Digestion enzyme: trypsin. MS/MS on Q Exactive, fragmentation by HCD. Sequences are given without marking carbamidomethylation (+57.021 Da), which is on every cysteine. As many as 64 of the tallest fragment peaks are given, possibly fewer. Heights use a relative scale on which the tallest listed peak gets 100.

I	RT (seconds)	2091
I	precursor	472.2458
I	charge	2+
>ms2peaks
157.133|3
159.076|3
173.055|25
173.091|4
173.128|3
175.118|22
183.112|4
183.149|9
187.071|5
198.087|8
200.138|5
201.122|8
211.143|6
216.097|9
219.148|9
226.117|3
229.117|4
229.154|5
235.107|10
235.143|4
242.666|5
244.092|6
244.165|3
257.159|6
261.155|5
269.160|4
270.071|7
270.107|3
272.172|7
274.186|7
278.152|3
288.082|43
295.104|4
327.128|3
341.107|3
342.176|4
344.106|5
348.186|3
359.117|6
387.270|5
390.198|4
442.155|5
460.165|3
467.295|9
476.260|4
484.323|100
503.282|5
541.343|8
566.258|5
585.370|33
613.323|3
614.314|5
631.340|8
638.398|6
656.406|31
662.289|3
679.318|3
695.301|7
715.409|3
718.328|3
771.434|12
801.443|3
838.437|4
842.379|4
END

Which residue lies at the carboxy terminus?
R = arginine.

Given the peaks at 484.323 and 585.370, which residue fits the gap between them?
Spacing 101.047 -> threonine (T), residue mass 101.048.

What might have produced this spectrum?
DGDATPIVR (confidence 99%)

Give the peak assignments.
y1 175.118
y2 274.186
y3 387.270
y4 484.323
y4^2+ 242.666
y5 585.370
y6 656.406
y7 771.434
b2 173.055
b3 288.082
b4 359.117
b5 460.165
y2-NH3 257.159
y4-NH3 467.295
y6-H2O 638.398
b3-H2O 270.071
b4-H2O 341.107
b5-H2O 442.155
internal-DA-CO 159.076
internal-AT 173.091
internal-PI-CO 183.149
internal-DA 187.071
internal-PI 211.143
internal-GDA 244.092

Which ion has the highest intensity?
m/z: 484.323 | Ion: y4 | Description: the last 4 residues (PIVR), charge 1+

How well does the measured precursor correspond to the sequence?
The expected m/z is 472.2458, making the error 0.0 ppm.